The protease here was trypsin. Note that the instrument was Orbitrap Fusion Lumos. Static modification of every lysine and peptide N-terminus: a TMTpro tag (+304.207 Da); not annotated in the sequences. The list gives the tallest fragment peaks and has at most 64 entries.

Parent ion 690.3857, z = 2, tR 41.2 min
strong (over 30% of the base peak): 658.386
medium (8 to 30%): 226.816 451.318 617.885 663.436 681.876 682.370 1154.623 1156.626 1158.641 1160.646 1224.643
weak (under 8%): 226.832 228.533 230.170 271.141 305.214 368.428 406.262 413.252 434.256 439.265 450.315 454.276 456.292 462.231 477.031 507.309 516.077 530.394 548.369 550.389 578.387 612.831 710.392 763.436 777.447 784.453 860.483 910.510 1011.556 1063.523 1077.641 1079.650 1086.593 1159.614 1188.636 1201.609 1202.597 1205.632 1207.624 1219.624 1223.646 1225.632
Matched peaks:
- cleaved tag, 305.21
- b1, 406.26
- y4-17, 439.27
- y4, 456.29
- b2, 507.31
- a3, 578.39
- precursor-64^2, 658.39
- precursor-17^2, 681.88
- y7-64, 710.39
- b5, 777.45
- b6-64, 860.48
- y9-64, 910.51
- b9-17, 1188.64
Proposed sequence: TTVNGM(ox)PALR, probability 0.90
PTMs: oxidation on M6 | Calculated monoisotopic mass: 1378.7563 Da | Precursor mass error: +0.4 ppm | Cleavages seen: 4 of 9 | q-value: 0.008 | Neutral mass: 1378.757 Da | Order not fixed by the main ion series: V3-G5, P7-R10